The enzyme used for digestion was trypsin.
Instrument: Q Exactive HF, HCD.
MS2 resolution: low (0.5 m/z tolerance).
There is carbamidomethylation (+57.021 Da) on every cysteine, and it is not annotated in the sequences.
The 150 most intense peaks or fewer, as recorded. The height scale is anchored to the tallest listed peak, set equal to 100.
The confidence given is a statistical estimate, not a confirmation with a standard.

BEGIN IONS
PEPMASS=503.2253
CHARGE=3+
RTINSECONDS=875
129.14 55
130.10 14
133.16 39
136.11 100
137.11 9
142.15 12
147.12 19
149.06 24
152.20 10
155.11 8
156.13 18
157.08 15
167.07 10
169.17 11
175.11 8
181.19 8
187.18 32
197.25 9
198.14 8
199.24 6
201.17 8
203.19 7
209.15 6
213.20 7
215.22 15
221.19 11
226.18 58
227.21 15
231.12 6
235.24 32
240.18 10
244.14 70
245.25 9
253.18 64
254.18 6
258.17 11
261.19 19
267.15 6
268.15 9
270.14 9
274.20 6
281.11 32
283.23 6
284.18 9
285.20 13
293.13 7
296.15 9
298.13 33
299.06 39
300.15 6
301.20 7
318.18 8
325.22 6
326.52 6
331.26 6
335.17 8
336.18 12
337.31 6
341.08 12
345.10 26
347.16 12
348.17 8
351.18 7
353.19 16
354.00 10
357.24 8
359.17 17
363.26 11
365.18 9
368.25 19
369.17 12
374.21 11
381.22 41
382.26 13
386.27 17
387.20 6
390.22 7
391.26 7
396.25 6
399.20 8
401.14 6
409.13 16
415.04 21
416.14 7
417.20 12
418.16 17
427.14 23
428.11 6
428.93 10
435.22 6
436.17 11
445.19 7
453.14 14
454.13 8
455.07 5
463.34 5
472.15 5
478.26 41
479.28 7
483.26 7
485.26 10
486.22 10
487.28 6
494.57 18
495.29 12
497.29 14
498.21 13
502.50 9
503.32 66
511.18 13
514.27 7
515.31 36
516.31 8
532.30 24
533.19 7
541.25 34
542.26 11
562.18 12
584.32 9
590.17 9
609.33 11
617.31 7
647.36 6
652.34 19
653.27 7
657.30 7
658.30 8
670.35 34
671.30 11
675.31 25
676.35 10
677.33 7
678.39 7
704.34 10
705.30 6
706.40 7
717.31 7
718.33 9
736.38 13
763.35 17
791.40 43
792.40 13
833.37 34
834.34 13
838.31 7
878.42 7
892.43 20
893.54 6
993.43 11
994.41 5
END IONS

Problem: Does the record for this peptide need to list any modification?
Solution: Negative.

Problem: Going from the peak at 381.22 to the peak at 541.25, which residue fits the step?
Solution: Gap: 160.03 | Match: cysteine (C) with carbamidomethylation | Residue mass: 160.03

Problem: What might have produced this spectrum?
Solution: KGVTECYECHPK (near certain, 99%)

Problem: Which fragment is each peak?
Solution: 136.11 is imm. Y; 244.14 is y2; 226.18 is y2-H2O; 129.14 is y1-H2O; 381.22 is y3; 515.31 is b5; 833.37 is y6; 541.25 is y4; 670.35 is y5; 675.31 is b6; 147.12 is y1; 368.25 is b4-H2O; 386.27 is b4; 285.20 is b3; 834.34 is y6 isotope; 382.26 is y3 isotope; 417.20 is y6²⁺; 542.26 is y4 isotope; 993.43 is y7; 671.30 is y5 isotope; 363.26 is y3-H2O; 258.17 is b5²⁺; 676.35 is b6 isotope; 268.15 is b3-NH3; 516.31 is b5 isotope; 657.30 is b6-H2O; 838.31 is b7; 267.15 is b3-H2O; 387.20 is b4 isotope; 994.41 is y7 isotope

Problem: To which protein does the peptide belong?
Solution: SUMO-activating enzyme subunit 2 (UBA2, Q9UBT2), residues 153 to 164.

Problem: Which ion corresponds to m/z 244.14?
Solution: m/z 244.14 = y2; the last 2 residues (PK), charge 1+.

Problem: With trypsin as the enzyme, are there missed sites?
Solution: 1: after K1.